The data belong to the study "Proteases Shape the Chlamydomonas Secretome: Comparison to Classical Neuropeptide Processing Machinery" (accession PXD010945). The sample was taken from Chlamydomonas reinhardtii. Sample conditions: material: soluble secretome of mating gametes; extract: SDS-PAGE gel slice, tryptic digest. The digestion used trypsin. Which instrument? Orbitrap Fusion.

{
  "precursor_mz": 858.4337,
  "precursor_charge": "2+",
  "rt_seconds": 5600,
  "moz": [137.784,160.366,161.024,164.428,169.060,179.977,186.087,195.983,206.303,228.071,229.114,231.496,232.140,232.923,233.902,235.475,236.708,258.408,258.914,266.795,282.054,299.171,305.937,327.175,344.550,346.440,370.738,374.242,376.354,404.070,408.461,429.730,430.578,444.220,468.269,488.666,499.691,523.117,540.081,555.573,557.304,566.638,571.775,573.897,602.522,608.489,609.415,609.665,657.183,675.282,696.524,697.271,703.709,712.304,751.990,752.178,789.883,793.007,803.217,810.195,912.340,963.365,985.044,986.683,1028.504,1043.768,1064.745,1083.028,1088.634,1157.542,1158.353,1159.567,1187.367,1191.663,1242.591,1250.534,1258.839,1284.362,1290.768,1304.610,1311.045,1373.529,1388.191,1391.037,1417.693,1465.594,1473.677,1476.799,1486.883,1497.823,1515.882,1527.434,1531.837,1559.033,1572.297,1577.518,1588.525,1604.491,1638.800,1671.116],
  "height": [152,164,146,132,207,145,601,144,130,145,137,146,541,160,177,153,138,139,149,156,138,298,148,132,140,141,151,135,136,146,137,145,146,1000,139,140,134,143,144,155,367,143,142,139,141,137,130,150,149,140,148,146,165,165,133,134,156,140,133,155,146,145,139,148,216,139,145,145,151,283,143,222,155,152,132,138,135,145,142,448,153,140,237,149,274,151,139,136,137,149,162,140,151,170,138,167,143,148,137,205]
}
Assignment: GQILFEDEQVLPDGR
P(correct): 0.99
PTMs: none
Precursor mass error: +0.1 ppm
Bonds covered: 8 of 14
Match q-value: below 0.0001
Species: Chlamydomonas reinhardtii
Residues whose order the peaks leave open: G1-Q2, D7-V10, P12-D13, G14-R15
Fragment ions:
- y4, 444.220
- b2, 186.087
- y2, 232.140
- y11, 1304.610
- y5, 557.304
- b3, 299.171
- y10, 1157.542
- y12, 1417.693
- b10, 1159.567
- y9, 1028.504
- b2-NH3, 169.060
- internal ILF, 374.242